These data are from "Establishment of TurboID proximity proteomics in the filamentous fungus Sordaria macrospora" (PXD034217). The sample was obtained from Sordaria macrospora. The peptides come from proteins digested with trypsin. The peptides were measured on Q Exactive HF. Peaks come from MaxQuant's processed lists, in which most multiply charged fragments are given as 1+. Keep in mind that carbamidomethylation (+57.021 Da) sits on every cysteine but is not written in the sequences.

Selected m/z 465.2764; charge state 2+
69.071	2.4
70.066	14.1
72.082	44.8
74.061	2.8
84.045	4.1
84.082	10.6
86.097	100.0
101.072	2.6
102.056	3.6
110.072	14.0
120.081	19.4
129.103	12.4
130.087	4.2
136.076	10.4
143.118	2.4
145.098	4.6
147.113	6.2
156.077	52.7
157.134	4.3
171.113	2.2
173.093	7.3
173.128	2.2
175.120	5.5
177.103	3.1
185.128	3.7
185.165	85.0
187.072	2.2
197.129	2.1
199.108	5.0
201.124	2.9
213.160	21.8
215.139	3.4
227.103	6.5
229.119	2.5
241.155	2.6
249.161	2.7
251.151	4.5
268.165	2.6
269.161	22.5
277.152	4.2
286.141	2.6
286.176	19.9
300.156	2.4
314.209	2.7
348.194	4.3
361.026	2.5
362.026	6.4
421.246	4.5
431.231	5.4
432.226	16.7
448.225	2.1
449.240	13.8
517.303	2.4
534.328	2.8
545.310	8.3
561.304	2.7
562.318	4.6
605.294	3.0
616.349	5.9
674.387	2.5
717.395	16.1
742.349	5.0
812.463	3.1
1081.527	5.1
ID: VITAIYLH - confident
Modifications: none
Error: +0.0 ppm
Share of listed intensity explained: 73%
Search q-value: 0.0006
Peak identities: immonium V = 72.082; immonium T = 74.061; immonium L/I = 86.097; immonium H = 110.072; immonium Y = 136.076; internal-TA-CO = 145.098; y1 = 156.077; internal-AI-CO = 157.134; internal-TA = 173.093; internal-AI = 185.128; a2 = 185.165; internal-IT-H2O = 197.129; b2 = 213.160; internal-IT = 215.139; y2-H2O = 251.151; internal-ITA-H2O = 268.165; y2 = 269.161; internal-ITA = 286.176; b3 = 314.209; internal-AIY = 348.194; y3 = 432.226; internal-TAIY = 449.240; y4 = 545.310; y5 = 616.349; y6 = 717.395; y7-H2O = 812.463